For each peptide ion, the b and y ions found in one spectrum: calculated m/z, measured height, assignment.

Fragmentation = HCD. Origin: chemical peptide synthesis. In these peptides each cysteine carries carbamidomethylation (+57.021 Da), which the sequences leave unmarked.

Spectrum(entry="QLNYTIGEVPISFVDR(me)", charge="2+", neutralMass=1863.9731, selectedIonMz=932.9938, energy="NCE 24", peakList={189.13: (3, "y1+"), 242.15: (11, "b2+"), 304.16: (2, "y2+"), 356.19: (9, "b3+"), 403.23: (2, "y3+"), 519.26: (10, "b4+"), 550.30: (3, "y4+"), 620.30: (11, "b5+"), 637.33: (7, "y5+"), 733.39: (13, "b6+"), 750.41: (1, "y6+"), 755.40: (2, "y13++"), 790.41: (3, "b7+"), 812.42: (3, "y14++"), 847.47: (86, "y7+"), 919.45: (7, "b8+"), 946.54: (27, "y8+"), 1018.52: (16, "b9+"), 1075.58: (14, "y9+"), 1132.60: (100, "y10+"), 1245.68: (32, "y11+"), 1346.73: (28, "y12+"), 1509.79: (8, "y13+"), 1623.84: (6, "y14+")})

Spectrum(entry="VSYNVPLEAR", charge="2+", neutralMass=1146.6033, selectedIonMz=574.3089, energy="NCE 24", peakList={187.11: (8, "b2+"), 246.16: (4, "y2+"), 375.20: (1, "y3+"), 464.21: (17, "b4+"), 481.26: (9, "y8++"), 488.28: (2, "y4+"), 524.77: (2, "y9++"), 563.28: (16, "b5+"), 585.34: (100, "y5+"), 684.40: (12, "y6+"), 773.42: (1, "b7+"), 798.45: (16, "y7+"), 961.51: (10, "y8+"), 1048.54: (6, "y9+")})

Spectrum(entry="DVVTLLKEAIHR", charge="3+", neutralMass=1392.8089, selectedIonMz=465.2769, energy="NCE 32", peakList={175.12: (18, "y1+"), 215.10: (45, "b2+"), 312.18: (13, "y2+"), 313.17: (2, "y5++"), 314.17: (3, "b3+"), 377.22: (19, "y6++"), 415.22: (2, "b4+"), 425.26: (11, "y3+"), 433.76: (29, "y7++"), 490.31: (30, "y8++"), 496.30: (26, "y4+"), 540.83: (79, "y9++"), 541.83: (9, "b10++"), 590.36: (100, "y10++"), 625.34: (57, "y5+"), 639.90: (1, "y11++"), 753.44: (50, "y6+"), 866.52: (30, "y7+"), 979.60: (9, "y8+"), 1080.65: (2, "y9+")})